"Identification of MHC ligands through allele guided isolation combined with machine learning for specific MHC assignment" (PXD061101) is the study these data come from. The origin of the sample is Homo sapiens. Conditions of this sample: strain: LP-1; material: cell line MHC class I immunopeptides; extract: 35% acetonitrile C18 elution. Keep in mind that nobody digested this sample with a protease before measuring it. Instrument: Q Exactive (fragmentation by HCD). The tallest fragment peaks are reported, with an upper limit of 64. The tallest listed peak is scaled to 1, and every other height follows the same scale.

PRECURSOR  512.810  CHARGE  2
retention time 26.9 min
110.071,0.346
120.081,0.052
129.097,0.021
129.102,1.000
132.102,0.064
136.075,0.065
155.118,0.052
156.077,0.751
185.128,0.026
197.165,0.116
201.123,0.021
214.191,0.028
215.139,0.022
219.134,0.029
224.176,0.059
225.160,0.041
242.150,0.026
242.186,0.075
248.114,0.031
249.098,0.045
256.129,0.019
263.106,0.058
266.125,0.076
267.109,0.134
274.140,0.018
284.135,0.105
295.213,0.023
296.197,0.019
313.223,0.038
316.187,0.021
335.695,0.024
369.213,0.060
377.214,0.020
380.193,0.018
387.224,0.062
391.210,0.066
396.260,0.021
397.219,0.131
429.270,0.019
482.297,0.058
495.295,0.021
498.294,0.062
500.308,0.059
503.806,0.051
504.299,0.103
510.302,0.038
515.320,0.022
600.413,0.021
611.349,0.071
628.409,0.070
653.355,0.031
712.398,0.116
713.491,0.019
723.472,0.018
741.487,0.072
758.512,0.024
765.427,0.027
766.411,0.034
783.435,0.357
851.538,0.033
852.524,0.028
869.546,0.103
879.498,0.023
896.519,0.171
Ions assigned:
y1	156.077
y2	284.135
y3	397.219
y4	510.302
y5	611.349
y6	712.398
y7	783.435
y8	896.519
b2	242.186
b3	313.223
b5	515.320
b7	741.487
b8	869.546
y2-H2O	266.125
y2-NH3	267.109
y3-NH3	380.193
y7-H2O	765.427
y7-NH3	766.411
y8-NH3	879.498
b2-H2O	224.176
b2-NH3	225.160
b3-H2O	295.213
b3-NH3	296.197
b4-H2O	396.260
b5-NH3	498.294
b7-H2O	723.472
b8-H2O	851.538
b8-NH3	852.524
a2	214.191
a7	713.491
p-H2O++	503.806
p-NH3++	504.299
internal LA	185.128
internal TI	215.139
internal LQ	242.150
internal ATT-H2O	256.129
internal ATT	274.140
internal TTI	316.187
internal LATT	387.224
internal TTIL	429.270
imm H	110.071
Best hit: KLATTILQH
Match confidence: near certain
Runners-up: nothing close
Theoretical neutral mass: 1023.6077 Da
Matched intensity: 63%
Protein: DNA-dependent protein kinase catalytic subunit (PRKDC, P78527)
Residues: 1617-1625
Residues the ladder does not order: none